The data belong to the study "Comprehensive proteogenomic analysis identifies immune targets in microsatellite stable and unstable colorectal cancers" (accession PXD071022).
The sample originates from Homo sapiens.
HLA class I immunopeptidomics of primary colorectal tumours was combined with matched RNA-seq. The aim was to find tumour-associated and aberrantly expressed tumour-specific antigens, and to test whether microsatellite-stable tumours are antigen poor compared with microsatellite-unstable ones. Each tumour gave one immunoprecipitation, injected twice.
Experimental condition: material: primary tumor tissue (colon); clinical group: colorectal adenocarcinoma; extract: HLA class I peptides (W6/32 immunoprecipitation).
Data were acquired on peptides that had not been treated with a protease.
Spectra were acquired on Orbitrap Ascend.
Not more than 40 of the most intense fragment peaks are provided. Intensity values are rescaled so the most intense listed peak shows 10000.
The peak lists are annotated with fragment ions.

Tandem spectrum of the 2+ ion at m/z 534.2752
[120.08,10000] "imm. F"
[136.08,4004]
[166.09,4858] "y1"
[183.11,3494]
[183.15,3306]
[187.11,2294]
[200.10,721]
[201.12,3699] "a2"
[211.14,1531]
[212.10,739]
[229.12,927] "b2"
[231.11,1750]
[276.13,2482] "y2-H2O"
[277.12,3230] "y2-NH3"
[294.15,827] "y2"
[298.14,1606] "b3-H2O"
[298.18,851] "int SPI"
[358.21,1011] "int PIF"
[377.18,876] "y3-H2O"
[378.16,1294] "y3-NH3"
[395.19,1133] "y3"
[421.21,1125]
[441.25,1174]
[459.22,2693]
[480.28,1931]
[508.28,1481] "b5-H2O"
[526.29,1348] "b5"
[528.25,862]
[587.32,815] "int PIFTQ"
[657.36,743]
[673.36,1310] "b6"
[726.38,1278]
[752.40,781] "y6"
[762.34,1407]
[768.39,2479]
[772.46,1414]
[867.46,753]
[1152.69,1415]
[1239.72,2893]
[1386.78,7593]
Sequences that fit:
1. EVSPIFTQF 99%
PTMs: none; Precursor mass error: +2.2 ppm; Share of listed intensity explained: 46%; Cleavages seen: 6 of 8; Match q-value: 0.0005; Taxon: Homo sapiens; Neutral mass: 1066.536 Da; Residues whose order the peaks leave open: E1-V2, P4-I5